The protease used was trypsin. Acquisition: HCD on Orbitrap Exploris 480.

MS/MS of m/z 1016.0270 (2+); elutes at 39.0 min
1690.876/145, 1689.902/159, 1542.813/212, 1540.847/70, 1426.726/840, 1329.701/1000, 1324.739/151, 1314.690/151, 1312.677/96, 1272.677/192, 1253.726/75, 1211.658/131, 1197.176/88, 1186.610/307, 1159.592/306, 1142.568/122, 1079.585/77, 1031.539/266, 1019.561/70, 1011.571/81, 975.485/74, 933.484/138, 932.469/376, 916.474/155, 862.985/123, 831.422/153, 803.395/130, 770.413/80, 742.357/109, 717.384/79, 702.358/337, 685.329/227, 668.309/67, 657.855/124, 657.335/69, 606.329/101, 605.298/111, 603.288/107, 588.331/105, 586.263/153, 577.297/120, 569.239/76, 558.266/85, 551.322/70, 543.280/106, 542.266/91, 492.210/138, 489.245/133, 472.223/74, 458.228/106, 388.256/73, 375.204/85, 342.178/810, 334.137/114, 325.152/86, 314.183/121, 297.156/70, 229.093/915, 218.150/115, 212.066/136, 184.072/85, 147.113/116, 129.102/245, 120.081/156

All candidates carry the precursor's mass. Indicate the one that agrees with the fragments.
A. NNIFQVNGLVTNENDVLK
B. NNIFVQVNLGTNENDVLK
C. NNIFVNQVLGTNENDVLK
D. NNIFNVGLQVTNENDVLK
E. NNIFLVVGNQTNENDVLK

Option D. Totals of matched b and y ions: 12 for A, 11 for B, 13 for C, 16 for D and 11 for E.

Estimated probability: 99%
Peak identities: y12+ (1329.70); b2+ (229.09); b3+ (342.18); y8+ (932.47); b6+ (702.36); y10+ (1159.59); y9+ (1031.54); y1-H2O+ (129.10); b6-NH3+ (685.33); y14+ (1542.81); y11+ (1272.68); imm(F) (120.08); b5-NH3+ (586.26); y7+ (831.42); b12+ (1314.69); b2-NH3+ (212.07); b4+ (489.25); y10-NH3+ (1142.57); a3+ (314.18); y1+ (147.11); b7-NH3+ (742.36); b5+ (603.29); y5+ (588.33); y12-NH3+ (1312.68); b3-NH3+ (325.15); int. NIF (375.20); y6+ (717.38); b4-NH3+ (472.22)